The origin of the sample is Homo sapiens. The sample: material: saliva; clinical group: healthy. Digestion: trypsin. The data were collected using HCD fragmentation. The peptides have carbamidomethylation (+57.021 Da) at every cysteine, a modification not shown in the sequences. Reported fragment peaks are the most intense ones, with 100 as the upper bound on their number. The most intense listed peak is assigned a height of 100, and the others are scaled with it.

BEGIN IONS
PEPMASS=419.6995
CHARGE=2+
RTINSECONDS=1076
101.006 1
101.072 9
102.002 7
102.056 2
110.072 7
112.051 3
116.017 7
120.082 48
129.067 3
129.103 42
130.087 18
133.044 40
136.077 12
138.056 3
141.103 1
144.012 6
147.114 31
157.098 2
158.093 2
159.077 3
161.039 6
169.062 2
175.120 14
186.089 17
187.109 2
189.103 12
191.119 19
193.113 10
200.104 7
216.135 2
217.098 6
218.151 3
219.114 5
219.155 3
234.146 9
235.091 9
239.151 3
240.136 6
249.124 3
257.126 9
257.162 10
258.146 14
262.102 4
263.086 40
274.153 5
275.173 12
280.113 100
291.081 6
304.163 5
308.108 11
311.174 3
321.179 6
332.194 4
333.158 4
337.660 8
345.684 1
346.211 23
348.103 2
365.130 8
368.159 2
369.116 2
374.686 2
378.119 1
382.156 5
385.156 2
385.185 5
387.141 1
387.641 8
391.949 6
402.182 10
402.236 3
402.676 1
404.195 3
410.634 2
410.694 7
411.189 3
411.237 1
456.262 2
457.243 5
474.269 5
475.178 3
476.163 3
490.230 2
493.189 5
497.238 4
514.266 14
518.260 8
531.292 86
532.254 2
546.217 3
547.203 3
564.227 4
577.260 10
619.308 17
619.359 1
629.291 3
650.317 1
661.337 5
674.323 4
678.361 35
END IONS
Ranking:
- CFGQAQK, 0.99
Mods: only the fixed ones
Precursor error: +4.9 ppm
Intensity explained: 62%
Bond coverage: 6 of 6
Taxon: Homo sapiens
Residues whose order the peaks leave open: none
Ion assignments: 101.072 -> imm Q; 120.082 -> imm F; 129.103 -> y1-H2O; 130.087 -> y1-NH3; 133.044 -> a1; 147.114 -> y1; 158.093 -> int GQ-CO; 186.089 -> int GQ; 200.104 -> int QA; 257.126 -> int GQA; 257.162 -> y2-H2O; 258.146 -> y2-NH3; 275.173 -> y2; 280.113 -> a2; 308.108 -> b2; 333.158 -> int FGQ; 346.211 -> y3; 365.130 -> b3; 385.185 -> int GQAQ; 404.195 -> int FGQA; 410.694 -> parent-H2O++; 411.189 -> parent-NH3++; 456.262 -> y4-H2O; 457.243 -> y4-NH3; 474.269 -> y4; 475.178 -> b4-H2O; 476.163 -> b4-NH3; 493.189 -> b4; 514.266 -> y5-NH3; 531.292 -> y5; 546.217 -> b5-H2O; 547.203 -> b5-NH3; 564.227 -> b5; 661.337 -> y6-NH3; 678.361 -> y6